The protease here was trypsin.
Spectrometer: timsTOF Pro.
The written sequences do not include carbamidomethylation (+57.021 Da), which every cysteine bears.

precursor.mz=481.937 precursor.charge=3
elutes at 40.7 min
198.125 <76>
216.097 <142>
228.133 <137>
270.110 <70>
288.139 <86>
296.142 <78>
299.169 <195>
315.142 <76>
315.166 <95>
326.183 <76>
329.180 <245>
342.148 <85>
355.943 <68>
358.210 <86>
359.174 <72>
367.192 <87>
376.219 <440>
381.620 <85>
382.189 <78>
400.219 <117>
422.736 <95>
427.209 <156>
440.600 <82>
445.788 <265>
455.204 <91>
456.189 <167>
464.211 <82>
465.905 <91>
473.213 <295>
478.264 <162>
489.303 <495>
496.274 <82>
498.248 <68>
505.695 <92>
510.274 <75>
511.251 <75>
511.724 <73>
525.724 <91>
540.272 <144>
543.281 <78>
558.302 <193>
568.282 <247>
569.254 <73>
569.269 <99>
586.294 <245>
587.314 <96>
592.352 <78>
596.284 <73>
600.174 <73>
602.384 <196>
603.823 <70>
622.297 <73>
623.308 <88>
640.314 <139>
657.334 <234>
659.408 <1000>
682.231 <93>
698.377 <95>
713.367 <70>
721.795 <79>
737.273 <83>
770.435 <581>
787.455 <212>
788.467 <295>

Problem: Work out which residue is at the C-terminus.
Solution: The residue is lysine (K).

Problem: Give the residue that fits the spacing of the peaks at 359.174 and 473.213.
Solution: Measured gap 114.039 versus residue mass 114.043: a match to asparagine (N).

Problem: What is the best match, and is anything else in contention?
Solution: WATNLAQGLITQK
Certainty: almost certain

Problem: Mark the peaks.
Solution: int. TN = 216.097, int. NL = 228.133, int. NLA = 299.169, int. TNL = 329.180, y3-H2O = 358.210, b3 = 359.174, y3 = 376.219, int. ATNL = 400.219, b4-H2O = 455.204, b4-NH3 = 456.189, b4 = 473.213, y4 = 489.303, a5 = 558.302, b5-H2O = 568.282, b5-NH3 = 569.269, b5 = 586.294, y5 = 602.384, b6-NH3 = 640.314, b6 = 657.334, y6 = 659.408, y7-NH3 = 770.435, y7 = 787.455

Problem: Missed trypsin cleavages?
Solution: No missed cleavages.

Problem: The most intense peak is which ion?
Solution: That's y6 at m/z 659.408, in other words the last 6 residues (GLITQK), charge 1+.

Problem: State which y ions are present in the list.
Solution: y3, y4, y5, y6 and y7.

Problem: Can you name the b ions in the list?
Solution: b3, b4, b5 and b6.